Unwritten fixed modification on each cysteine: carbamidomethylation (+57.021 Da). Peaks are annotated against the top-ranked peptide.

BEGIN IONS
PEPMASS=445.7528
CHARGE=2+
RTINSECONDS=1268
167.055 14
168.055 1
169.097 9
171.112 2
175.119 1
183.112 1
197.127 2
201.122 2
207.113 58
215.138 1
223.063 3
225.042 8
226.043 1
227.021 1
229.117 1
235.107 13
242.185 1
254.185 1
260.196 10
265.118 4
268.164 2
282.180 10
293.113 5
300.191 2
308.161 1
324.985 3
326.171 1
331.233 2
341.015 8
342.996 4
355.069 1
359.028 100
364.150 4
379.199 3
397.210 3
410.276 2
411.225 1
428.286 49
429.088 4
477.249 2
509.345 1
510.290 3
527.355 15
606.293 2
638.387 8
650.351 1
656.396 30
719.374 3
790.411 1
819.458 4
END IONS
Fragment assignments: 207.113 a2 | 428.286 y4 | 656.396 y6 | 527.355 y5 | 235.107 b2 | 282.180 int. PAL | 260.196 y2 | 169.097 int. PA | 638.387 y6-H2O | 293.113 int. YE | 364.150 b3 | 819.458 y7 | 265.118 int. YE-CO | 397.210 int. EVPA | 331.233 y3 | 201.122 int. EV-CO | 197.127 int. VP | 268.164 int. VPA | 410.276 y4-H2O | 242.185 y2-H2O | 229.117 int. EV | 326.171 int. EVP | 308.161 int. EVP-H2O
Leading candidate: AYEVPALK [almost certain]
Modified residues: none
Intensity explained: 58%
Backbone bonds with an ion: 6 of 7
Order not fixed by the main ion series: L7-K8

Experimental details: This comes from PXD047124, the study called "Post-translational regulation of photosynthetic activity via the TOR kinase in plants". Sample species: Nicotiana benthamiana. Sample details: material: leaf; treatment: biotin labelling; time: 2 h; extract: streptavidin enrichment of biotinylated proteins. Protease: trypsin. Fragmentation by HCD; spectra measured on Q Exactive.